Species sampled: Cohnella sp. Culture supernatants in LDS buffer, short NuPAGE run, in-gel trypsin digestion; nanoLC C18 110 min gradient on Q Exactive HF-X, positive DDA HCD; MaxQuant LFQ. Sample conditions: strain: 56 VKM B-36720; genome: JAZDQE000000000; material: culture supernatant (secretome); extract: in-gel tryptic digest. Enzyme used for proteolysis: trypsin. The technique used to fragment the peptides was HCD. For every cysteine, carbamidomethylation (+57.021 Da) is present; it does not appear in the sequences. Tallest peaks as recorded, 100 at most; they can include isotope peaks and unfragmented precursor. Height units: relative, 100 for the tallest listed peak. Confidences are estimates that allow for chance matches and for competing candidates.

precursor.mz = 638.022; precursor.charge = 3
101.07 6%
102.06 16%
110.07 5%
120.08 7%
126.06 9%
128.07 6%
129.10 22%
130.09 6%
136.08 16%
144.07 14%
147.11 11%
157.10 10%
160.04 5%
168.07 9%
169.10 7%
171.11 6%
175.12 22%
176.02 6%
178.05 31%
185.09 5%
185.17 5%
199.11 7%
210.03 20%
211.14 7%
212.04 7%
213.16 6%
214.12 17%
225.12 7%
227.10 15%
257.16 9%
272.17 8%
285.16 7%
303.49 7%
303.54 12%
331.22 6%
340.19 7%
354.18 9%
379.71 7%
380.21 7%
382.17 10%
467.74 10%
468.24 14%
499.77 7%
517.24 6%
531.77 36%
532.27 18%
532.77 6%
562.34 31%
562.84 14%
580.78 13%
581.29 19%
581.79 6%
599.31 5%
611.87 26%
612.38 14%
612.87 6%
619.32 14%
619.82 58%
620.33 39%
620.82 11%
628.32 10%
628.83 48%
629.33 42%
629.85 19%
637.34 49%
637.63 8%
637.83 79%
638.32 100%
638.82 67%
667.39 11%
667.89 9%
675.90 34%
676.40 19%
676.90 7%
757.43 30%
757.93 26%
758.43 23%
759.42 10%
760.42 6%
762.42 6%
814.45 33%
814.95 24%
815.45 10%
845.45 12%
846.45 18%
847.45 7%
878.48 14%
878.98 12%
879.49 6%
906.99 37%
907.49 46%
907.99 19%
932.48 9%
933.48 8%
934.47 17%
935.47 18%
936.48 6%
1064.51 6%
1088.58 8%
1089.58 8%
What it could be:
#1 VGGANYQVPIEVKPERR | very strong
Modifications: none | Elemental formula: C84H138N26O25 | Theoretical neutral mass: 1911.0326 Da | Intensity explained: 34% | Backbone bonds with an ion: 10 of 16 | Measured neutral mass: 1911.044 Da | Residues the ladder does not order: P9-E15
Ion assignments: y1 = 175.12 | y2 = 331.22 | y9^2 = 562.34 | y10^2 = 611.87 | y11^2 = 675.90 | y12^2 = 757.43 | y13^2 = 814.45 | y15^2 = 878.48 | y16^2 = 906.99 | b2 = 157.10 | b3 = 214.12 | b4 = 285.16 | y11-NH3^2 = 667.39 | b5-NH3 = 382.17 | a2 = 129.10 | a4 = 257.16 | internal-PIE = 340.19 | immonium Q = 101.07 | immonium E = 102.06 | immonium Y = 136.08 | y9^2 M+1 = 562.84 | y10^2 M+1 = 612.38 | y11-NH3^2 M+1 = 667.89 | y11^2 M+1 = 676.40 | y11^2 M+2 = 676.90 | y12^2 M+1 = 757.93 | y13^2 M+1 = 814.95 | y13^2 M+2 = 815.45 | y15^2 M+1 = 878.98 | y15^2 M+2 = 879.49 | y16^2 M+1 = 907.49 | y16^2 M+2 = 907.99